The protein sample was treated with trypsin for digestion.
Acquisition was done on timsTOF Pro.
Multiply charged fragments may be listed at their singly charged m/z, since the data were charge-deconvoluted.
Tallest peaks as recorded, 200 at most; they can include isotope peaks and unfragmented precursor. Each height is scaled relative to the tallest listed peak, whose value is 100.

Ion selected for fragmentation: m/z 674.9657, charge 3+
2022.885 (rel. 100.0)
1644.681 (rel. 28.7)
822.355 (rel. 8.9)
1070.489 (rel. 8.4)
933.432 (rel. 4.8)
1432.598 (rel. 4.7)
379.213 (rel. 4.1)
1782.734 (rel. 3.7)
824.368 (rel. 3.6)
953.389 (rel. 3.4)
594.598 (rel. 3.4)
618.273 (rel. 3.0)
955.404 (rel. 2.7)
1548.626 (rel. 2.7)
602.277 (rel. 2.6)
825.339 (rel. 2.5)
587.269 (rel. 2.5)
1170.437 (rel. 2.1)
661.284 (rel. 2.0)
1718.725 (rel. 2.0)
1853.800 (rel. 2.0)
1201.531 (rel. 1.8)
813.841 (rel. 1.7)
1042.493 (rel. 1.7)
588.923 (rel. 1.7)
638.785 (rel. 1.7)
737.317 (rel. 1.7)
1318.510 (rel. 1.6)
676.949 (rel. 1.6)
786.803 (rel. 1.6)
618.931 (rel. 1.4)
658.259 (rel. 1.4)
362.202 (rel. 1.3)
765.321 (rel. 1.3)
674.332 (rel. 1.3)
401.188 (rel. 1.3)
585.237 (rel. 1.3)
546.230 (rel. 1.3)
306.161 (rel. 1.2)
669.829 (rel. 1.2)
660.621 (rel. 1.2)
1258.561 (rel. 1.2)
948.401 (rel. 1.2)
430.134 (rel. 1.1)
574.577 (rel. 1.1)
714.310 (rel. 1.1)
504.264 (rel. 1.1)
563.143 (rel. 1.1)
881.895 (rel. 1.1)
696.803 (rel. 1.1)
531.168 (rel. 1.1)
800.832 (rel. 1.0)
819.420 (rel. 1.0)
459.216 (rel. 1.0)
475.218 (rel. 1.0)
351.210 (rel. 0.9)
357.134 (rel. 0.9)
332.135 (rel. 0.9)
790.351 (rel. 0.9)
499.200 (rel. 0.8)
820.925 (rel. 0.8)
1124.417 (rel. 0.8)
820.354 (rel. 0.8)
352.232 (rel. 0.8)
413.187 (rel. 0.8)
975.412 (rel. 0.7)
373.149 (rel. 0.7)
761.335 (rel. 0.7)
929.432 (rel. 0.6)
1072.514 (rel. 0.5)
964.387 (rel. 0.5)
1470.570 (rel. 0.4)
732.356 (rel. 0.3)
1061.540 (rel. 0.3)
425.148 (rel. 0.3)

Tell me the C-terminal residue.
Arginine, symbol R.

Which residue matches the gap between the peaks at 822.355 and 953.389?
A difference of 131.034 is observed; it matches methionine (M), residue mass 131.040.

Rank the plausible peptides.
LGAHPDVQDHMGC[Carbamidomethyl]TPTMR
Probability: 99%

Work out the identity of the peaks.
- 306.161: y2+
- 351.210: a4+
- 379.213: b4+
- 401.188: b8-NH3++
- 504.264: y4+
- 658.259: y11-H2O++
- 765.321: y13-H2O++
- 813.841: y14-H2O++
- 822.355: y7+
- 933.432: b9+
- 953.389: y8+
- 955.404: y17++
- 1042.493: a10+
- 1070.489: b10+
- 1201.531: b11+
- 1258.561: b12+
- 1432.598: y12+
- 1644.681: y14+
- 2022.885: precursor+